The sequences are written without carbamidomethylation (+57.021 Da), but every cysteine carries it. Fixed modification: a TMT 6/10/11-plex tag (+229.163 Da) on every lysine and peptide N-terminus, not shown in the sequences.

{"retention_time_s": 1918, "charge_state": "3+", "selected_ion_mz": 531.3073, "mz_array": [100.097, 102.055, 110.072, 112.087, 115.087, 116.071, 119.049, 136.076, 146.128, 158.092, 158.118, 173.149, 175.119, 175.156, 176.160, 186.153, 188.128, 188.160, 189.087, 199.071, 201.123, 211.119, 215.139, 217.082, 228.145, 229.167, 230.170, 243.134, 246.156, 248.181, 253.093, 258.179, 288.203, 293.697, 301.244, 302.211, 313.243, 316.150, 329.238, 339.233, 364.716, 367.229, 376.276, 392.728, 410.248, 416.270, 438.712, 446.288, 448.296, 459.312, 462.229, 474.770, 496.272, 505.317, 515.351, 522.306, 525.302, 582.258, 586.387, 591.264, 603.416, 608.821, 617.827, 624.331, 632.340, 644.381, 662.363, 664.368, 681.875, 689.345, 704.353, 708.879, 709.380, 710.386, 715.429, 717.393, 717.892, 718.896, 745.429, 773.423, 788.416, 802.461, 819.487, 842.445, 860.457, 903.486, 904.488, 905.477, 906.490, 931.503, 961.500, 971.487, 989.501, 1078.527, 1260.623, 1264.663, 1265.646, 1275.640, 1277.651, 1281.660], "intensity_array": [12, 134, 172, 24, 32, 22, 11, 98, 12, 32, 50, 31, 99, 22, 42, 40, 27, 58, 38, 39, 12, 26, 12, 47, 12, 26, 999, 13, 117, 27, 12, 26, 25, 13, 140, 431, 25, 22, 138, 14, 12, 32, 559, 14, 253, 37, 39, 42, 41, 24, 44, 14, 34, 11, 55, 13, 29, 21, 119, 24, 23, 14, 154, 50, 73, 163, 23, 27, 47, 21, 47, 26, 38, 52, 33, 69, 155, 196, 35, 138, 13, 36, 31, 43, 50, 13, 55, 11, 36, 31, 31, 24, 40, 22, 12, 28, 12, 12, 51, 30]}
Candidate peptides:
1. VSDLESEARK 0.99
Calculated mass: 1590.8983 Da | Mass error: +1.1 ppm | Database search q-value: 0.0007 | Source protein: Laminin subunit gamma-1 (Lamc1, P02468) | Residues: 1556-1565 | Precursor neutral mass: 1590.900 Da | Order taken from the database: D3-L4, A8-R9
Fragment assignments:
mz,ion
102.055,imm E
112.087,imm R-NH3
230.170,cleaved tag
258.179,y2-NH3++
293.697,y3-NH3++
301.244,a1
302.211,y3++
316.150,internal SDL
329.238,b1
376.276,y1
410.248,y5++
416.270,b2
474.770,y6++
515.351,y2-NH3
522.306,y7-H2O++
525.302,precursor-H2O+++
586.387,y3-NH3
603.416,y3
608.821,b9++
632.340,y9++
644.381,b4
715.429,y4-NH3
745.429,a5
773.423,b5
802.461,y5-NH3
819.487,y5
842.445,b6-H2O
860.457,b6
931.503,y6-NH3
961.500,a7
971.487,b7-H2O
989.501,b7

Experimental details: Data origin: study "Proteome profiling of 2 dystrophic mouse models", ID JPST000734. Sample species: Mus musculus. Digestion enzyme: trypsin. Recorded with HCD fragmentation (instrument: Q Exactive).